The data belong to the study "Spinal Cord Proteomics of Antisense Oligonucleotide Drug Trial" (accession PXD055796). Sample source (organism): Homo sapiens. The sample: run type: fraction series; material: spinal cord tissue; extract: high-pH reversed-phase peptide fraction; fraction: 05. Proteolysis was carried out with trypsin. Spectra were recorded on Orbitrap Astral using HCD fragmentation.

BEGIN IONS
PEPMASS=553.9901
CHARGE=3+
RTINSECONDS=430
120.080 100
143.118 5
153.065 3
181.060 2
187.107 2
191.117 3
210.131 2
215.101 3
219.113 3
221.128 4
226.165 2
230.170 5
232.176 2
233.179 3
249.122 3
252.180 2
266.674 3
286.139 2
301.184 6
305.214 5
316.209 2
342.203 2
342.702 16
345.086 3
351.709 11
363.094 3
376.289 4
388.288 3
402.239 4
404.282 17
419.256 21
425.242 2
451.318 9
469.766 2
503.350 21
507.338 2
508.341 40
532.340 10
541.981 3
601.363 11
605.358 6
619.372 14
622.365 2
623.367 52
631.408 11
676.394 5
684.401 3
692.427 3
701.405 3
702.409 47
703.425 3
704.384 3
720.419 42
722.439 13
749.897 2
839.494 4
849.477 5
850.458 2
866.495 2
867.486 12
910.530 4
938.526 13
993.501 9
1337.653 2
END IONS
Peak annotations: 120.080 imm F, 187.107 int VD-CO, 191.117 int FA-CO, 215.101 int VD, 219.113 int FA, 221.128 int TF-CO, 226.165 y1(2+), 249.122 int TF, 286.139 int AVD, 305.214 intact tag, 419.256 b1, 451.318 y1, 508.341 y2, 532.340 b2, 601.363 b3-H2O, 605.358 y3-H2O, 619.372 b3, 623.367 y3, 692.427 a4, 702.409 b4-H2O, 720.419 b4, 722.439 y4, 839.494 a5, 849.477 b5-H2O, 850.458 b5-NH3, 867.486 b5, 910.530 a6, 938.526 b6
Leading candidate: [TMTpro]-NLSTFAVDGK[TMTpro]
Estimated confidence: very strong
Modifications: a TMTpro tag on the N-terminus and a TMTpro tag on K10
Calculated mass: 1658.9489 Da
Precursor mass error: -0.2 ppm
Backbone bonds with an ion: 9 of 9
Protein match: Glutamine amidotransferase-like class 1 domain-containing protein 3, mitochondrial (GATD3, P0DPI2)
Position in protein: 142-151
Taxon: Homo sapiens
Measured neutral mass: 1658.948 Da
Residues whose order the peaks leave open: none